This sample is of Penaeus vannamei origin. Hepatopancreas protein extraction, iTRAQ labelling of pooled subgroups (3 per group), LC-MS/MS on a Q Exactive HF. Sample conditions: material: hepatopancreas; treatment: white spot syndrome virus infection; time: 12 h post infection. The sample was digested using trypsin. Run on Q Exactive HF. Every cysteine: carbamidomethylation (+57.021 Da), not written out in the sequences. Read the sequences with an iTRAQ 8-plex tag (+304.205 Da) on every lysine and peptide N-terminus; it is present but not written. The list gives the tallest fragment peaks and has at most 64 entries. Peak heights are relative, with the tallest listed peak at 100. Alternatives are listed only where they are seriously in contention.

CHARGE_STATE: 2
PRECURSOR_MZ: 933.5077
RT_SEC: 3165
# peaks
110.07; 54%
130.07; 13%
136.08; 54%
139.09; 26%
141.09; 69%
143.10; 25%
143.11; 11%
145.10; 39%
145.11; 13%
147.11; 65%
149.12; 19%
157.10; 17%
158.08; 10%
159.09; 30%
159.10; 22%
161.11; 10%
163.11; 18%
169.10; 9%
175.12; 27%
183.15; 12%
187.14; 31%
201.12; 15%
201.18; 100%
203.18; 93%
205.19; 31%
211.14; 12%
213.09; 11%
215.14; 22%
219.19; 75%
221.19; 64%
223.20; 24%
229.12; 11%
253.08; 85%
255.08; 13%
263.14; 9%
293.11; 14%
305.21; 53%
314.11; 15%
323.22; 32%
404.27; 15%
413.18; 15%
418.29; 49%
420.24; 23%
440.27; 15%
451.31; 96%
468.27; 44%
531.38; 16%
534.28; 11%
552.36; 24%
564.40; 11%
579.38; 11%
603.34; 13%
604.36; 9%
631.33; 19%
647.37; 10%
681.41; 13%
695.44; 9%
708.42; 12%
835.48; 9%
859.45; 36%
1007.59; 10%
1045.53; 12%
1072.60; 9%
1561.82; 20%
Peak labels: 451.31 (y1), 579.38 (y2), 708.42 (y3), 1007.59 (y5), 468.27 (b1), 631.33 (b2), 859.45 (b4), 1045.53 (b5), 440.27 (a1), 603.34 (a2), 136.08 (imm Y), 159.09 (imm W)
Call: YYLDWIEQK
Reliability: almost certain, 99%
Formula: C75[13C]14H132N18[15N]2O23
Calculated monoisotopic mass: 1865.0185 Da
Mass error: -9.4 ppm
Precursor neutral mass: 1865.001 Da
Cleavage: one end was not made by the enzyme
Order not shown by the fragments: L3-D4